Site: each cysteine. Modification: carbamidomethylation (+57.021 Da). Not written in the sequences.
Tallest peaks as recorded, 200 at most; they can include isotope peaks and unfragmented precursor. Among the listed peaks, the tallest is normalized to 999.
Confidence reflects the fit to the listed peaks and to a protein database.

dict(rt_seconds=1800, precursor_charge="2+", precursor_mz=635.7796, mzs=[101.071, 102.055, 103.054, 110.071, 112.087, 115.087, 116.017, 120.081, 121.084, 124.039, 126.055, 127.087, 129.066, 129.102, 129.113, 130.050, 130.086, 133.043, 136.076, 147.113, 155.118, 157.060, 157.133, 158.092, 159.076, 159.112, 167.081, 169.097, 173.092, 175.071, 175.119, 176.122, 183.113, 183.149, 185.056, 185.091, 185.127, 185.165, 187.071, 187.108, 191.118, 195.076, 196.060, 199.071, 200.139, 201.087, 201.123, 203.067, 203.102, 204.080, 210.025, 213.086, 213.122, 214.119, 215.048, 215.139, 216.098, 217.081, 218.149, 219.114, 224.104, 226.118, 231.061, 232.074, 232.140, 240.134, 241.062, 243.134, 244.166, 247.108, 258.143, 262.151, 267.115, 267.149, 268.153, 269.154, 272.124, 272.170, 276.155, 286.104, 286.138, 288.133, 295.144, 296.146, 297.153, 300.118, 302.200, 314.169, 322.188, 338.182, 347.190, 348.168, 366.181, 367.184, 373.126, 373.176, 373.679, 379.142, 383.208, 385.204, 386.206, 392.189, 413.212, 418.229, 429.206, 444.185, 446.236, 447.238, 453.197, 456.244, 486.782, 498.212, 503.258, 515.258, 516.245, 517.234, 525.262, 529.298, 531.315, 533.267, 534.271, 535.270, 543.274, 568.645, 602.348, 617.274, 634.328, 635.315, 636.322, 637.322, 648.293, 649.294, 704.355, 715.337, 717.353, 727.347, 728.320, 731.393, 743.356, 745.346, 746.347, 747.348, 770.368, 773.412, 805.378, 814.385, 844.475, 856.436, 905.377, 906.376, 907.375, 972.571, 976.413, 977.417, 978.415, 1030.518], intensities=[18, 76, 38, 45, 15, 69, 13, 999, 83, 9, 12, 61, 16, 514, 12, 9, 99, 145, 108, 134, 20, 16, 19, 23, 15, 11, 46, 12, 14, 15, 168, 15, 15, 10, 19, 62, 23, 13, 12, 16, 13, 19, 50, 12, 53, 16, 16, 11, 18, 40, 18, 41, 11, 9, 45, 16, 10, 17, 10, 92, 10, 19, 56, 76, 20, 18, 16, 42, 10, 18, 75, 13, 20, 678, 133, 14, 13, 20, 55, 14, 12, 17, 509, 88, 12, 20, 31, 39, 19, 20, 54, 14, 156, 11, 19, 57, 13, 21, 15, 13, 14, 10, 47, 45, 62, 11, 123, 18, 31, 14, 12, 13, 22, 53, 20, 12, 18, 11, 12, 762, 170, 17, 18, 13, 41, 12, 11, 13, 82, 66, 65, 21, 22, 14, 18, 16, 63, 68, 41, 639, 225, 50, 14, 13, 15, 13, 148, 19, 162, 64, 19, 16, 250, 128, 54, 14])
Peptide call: FFACPDSPSSR, 0.99
Elemental formula: C55H79N15O18S
Explained intensity: 67%
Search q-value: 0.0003
Protein's organism: Phaeodactylum tricornutum
Neutral mass: 1269.545 Da
Residues the ladder does not order: P8-S9
Peak identities: {"112.09": "Imm-R-NH3", "120.08": "Imm-F", "121.08": "Imm-F isotope", "129.11": "Imm-R", "133.04": "Imm-C(cam)", "157.06": "internal SS-H2O", "158.09": "y1-NH3", "167.08": "internal SP-H2O", "175.07": "internal SS", "175.12": "y1", "176.12": "y1 isotope", "185.06": "internal DS-H2O", "185.09": "internal SP", "191.12": "internal FA-CO", "203.07": "internal DS", "204.08": "internal AC-CO", "213.09": "internal PD", "219.11": "internal FA", "232.07": "internal AC", "262.15": "y2", "267.15": "a2", "268.15": "a2 isotope", "269.15": "a2 2nd isotope", "272.12": "internal SPS", "295.14": "b2", "296.15": "b2 isotope", "297.15": "b2 2nd isotope", "300.12": "internal PDS", "338.18": "a3", "348.17": "b3-H2O", "366.18": "b3", "367.18": "b3 isotope", "373.18": "y7^2+", "373.68": "y7^2+ isotope", "379.14": "internal FAC", "429.21": "y4-NH3", "444.19": "y8-H2O^2+", "446.24": "y4", "447.24": "y4 isotope", "515.26": "y5-H2O", "516.25": "y5-NH3", "533.27": "y5", "534.27": "y5 isotope", "535.27": "y5 2nd isotope", "648.29": "y6", "649.29": "y6 isotope", "728.32": "y7-NH3", "745.35": "y7", "746.35": "y7 isotope", "747.35": "y7 2nd isotope", "905.38": "y8", "906.38": "y8 isotope", "907.38": "y8 2nd isotope", "976.41": "y9", "977.42": "y9 isotope", "978.42": "y9 2nd isotope"}

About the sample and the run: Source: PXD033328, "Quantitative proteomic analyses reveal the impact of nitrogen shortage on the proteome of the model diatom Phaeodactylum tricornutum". The sample comes from Phaeodactylum tricornutum. The sample: strain: Pt1 CCMP2561; material: cells; time: 7 days. Cleaved with trypsin. Instrument: Q Exactive HF; fragmentation: HCD.